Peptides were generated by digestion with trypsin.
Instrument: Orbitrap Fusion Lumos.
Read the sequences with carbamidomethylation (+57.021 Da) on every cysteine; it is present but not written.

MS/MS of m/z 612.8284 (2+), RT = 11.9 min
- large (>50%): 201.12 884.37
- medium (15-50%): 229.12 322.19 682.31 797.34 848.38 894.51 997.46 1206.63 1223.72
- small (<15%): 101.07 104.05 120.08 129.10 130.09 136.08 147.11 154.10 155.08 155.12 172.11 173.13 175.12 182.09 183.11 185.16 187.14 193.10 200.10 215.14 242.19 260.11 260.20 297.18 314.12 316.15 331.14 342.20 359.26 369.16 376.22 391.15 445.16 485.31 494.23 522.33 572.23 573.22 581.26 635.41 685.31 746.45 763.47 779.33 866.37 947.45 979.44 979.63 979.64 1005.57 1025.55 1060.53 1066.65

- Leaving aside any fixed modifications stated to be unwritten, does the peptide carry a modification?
  No.

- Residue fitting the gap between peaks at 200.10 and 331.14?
  That is a gap of 131.04, so it matches methionine (M) (residue mass 131.04).

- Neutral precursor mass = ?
  From (m/z − 1.00728) × 2 we get 1223.642 Da.

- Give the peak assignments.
  101.07 (a1); 104.05 (Imm-M); 129.10 (y1-18); 130.09 (y1-17); 136.08 (Imm-Y); 147.11 (y1); 172.11 (a2); 182.09 (b2-18); 200.10 (b2); 242.19 (y2-18); 260.20 (y2); 314.12 (b3-17); 331.14 (b3); 359.26 (y3); 376.22 (internal LYV); 391.15 (internal MMQ); 445.16 (b4-17); 522.33 (y4); 572.23 (b5-18); 573.22 (b5-17); 635.41 (y5); 685.31 (b6-18); 746.45 (y6-17); 763.47 (y6); 848.38 (b7-18); 894.51 (y7); 947.45 (b8-18); 1025.55 (y8); 1060.53 (b9-18)

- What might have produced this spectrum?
  QAMMQLYVLK
Confidence in the match: 99%

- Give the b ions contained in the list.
  b2 and b3.

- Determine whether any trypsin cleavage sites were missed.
  The peptide contains none.